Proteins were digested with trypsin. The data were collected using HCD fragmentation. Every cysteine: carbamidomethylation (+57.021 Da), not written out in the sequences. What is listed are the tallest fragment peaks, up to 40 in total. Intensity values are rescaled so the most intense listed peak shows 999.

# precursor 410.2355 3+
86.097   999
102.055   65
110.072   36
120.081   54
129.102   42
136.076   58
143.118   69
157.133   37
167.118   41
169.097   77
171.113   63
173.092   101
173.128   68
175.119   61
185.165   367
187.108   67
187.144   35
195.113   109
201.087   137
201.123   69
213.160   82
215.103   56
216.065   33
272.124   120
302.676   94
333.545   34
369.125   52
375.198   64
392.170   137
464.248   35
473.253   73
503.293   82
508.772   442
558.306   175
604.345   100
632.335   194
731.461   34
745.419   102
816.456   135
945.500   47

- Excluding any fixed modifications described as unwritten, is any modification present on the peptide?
  The answer is no.

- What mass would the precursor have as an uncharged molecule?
  1227.685 Da, i.e. (m/z − 1.00728) × 3.

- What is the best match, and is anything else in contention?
  IVAEAIEKAER
Confidence: very high
Could also be: none

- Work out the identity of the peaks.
    175.119 y1
  375.198 y3
  503.293 y4
  632.335 y5
  745.419 y6
  816.456 y7
  945.500 y8
  473.253 y8(2+)
  508.772 y9(2+)
  558.306 y10(2+)
  213.160 b2
  464.248 y8-H2O(2+)
  185.165 a2
  143.118 VA-CO internal
  171.113 VA internal
  173.092 AE-CO internal
  201.087 AE internal
  272.124 AEA internal
  86.097 immonium L/I
  102.055 immonium E